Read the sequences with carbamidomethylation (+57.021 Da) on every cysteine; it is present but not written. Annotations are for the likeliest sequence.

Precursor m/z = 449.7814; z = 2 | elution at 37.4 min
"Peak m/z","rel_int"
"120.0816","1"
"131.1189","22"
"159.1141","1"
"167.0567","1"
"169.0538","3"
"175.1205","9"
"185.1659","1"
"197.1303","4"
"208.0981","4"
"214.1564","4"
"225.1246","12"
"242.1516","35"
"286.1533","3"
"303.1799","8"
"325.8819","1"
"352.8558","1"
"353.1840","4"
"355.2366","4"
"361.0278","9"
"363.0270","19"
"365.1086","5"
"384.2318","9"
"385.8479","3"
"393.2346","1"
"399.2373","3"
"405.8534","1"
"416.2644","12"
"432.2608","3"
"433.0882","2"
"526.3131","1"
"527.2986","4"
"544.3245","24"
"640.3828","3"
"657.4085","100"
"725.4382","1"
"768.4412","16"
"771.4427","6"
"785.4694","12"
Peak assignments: 175.1205 y1 +R; 303.1799 y2 +Q; 416.2644 y3 +L; 544.3245 y4 +Q; 657.4085 y5 +L; 785.4694 y6 +Q; 393.2346 y6^2+; 242.1516 b2 +LQ; 355.2366 b3 +L; 286.1533 y2-17; 399.2373 y3-17; 526.3131 y4-18; 527.2986 y4-17; 640.3828 y5-17; 768.4412 y6-17; 225.1246 b2-17; 214.1564 a2
Top hit: LQLQLQR
Match confidence: 0.95
Formula: C39H71N13O11 | Calculated mass: 897.5396 Da | Precursor mass error: +9.6 ppm | Observed mass: 897.548 Da

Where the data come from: This sample is of Homo sapiens origin. Digest: trypsin. Tandem mass spectra were obtained by HCD.